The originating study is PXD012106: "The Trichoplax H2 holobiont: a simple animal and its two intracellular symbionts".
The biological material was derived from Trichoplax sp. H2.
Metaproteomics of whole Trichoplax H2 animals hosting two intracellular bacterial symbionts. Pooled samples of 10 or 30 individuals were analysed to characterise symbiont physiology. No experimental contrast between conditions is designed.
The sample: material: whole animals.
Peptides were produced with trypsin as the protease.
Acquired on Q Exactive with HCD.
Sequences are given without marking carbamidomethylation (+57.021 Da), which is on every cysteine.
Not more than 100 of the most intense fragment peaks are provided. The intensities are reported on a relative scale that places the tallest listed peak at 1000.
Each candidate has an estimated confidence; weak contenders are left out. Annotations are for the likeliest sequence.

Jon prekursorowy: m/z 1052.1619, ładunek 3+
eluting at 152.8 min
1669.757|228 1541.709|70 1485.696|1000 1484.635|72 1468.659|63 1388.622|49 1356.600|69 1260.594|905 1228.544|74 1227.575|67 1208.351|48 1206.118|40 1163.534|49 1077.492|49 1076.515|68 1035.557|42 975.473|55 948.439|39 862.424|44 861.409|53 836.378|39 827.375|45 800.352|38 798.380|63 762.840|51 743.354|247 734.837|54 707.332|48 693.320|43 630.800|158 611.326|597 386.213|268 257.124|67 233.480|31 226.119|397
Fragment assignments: internal QP 226.119, internal QQ 257.124, y3 386.213, y5 611.326, y11^2+ 630.800, b13^2+ 707.332, y13-17^2+ 734.837, y13^2+ 743.354, b14-17^2+ 762.840, y14-18^2+ 798.380, y7 861.409, y15-18^2+ 862.424, y8 975.473, y9 1076.515, y10 1163.534, b12 1227.575, y11 1260.594, y13-17 1468.659, y13 1485.696, b14 1541.709, b15 1669.757
Putative IDs:
- GKPPNFTGGEQNWQQPQPSTNSYPQPNR 90%
Modifications: none
Precursor mass error: -0.4 ppm
Matched intensity: 87%
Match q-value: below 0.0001
Neutral mass: 3153.464 Da
Order not fixed by the main ion series: G1-N12, P16-Q17, S22-Y23, P24-Q25, P26-R28